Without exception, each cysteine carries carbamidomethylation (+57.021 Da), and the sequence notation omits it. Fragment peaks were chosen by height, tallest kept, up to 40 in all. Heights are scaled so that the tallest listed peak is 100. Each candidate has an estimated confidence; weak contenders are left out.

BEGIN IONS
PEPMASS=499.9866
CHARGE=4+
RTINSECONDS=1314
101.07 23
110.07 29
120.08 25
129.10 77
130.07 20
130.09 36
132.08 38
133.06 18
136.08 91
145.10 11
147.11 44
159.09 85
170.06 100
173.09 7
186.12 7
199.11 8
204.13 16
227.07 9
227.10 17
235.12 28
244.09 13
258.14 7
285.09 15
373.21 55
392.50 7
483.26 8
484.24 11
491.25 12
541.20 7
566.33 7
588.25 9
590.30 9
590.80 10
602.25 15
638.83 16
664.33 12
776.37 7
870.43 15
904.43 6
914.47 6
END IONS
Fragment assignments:
immonium Q 101.07
immonium H 110.07
y1-H2O 129.10
y1-NH3 130.09
immonium Y 136.08
y1 147.11
immonium W 159.09
internal PE-CO 199.11
internal PE 227.10
internal PH 235.12
internal DQ 244.09
y2-H2O 258.14
y3 373.21
y4-H2O 483.26
y4-NH3 484.24
b4-NH3 541.20
y9^2 590.30
y9^2 iso1 590.80
b9-NH3^2 602.25
y10^2 638.83
y5 664.33
y7 914.47
ID: WDQQYPHQHIYQPEK
Chance of being right: 90%
Formula: C92H125N25O26
Precursor mass error: -2.7 ppm
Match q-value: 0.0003
Protein: Hepatocyte growth factor-like protein isoform X1 (LOC106566001, A0A1S3LE48)
Position in protein: 216-230
Taxon: Salmo salar

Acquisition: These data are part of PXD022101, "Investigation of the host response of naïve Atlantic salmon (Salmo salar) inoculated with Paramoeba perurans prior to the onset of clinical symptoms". Organism: Salmo salar. Sample details: material: blood serum. The digestion used trypsin. Which instrument and fragmentation? Q Exactive and HCD.